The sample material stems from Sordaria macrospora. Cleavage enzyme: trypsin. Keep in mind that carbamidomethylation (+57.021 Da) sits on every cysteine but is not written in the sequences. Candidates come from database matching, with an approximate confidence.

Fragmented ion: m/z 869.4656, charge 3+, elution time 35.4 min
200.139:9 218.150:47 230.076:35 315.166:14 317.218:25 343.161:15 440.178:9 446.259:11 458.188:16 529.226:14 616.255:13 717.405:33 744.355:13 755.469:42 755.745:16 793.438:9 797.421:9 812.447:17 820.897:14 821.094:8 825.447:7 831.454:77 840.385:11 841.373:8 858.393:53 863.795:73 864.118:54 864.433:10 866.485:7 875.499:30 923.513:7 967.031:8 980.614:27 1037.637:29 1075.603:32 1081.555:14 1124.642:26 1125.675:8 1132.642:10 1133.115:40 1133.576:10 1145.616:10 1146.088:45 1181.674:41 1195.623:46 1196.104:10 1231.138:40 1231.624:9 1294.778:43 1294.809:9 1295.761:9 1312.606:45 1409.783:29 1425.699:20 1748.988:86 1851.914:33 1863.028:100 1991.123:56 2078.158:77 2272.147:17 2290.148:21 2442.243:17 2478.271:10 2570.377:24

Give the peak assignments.
200.139 -> y2-H2O, 218.150 -> y2, 230.076 -> b3, 315.166 -> a4, 317.218 -> y3, 343.161 -> b4, 440.178 -> b5-H2O, 446.259 -> y4, 458.188 -> b5, 529.226 -> b6, 616.255 -> b7, 744.355 -> b8, 755.469 -> y7, 840.385 -> b9-H2O, 841.373 -> b9-NH3, 858.393 -> b9, 863.795 -> prec-NH3 3+, 866.485 -> y17-NH3 2+, 923.513 -> y18-NH3 2+, 980.614 -> y9, 1037.637 -> y10, 1181.674 -> y12, 1294.778 -> y13, 1312.606 -> b13, 1409.783 -> y14, 1425.699 -> b14, 1748.988 -> y17, 1851.914 -> b19, 1863.028 -> y18, 1991.123 -> y19, 2078.158 -> y20, 2272.147 -> b23-H2O, 2290.148 -> b23, 2442.243 -> b25-H2O

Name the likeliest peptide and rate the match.
DGGLDASKNPNKDLGSGPKPLVEVAK
How sure: very high